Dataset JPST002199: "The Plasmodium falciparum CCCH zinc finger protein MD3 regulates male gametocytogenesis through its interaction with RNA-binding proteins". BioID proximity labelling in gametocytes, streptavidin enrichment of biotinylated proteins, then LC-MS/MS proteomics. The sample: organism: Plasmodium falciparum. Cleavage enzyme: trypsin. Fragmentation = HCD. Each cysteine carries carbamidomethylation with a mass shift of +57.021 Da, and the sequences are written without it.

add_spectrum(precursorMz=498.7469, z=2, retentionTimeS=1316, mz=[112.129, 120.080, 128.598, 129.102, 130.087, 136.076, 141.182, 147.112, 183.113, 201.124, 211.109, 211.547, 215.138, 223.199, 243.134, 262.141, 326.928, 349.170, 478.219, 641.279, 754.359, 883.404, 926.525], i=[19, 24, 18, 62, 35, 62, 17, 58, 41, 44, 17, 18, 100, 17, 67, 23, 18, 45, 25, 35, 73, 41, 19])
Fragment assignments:
m/z 147.112: y1
m/z 262.141: y2
m/z 349.170: y3
m/z 478.219: y4
m/z 641.279: y5
m/z 754.359: y6
m/z 883.404: y7
m/z 243.134: b2
m/z 129.102: y1-H2O
m/z 130.087: y1-NH3
m/z 215.138: a2
m/z 136.076: imm Y
Best candidate: IEIYESDK (confidence 99%)
Matched intensity: 71% | Cleavages seen: 7 of 7 | Measured neutral mass: 995.479 Da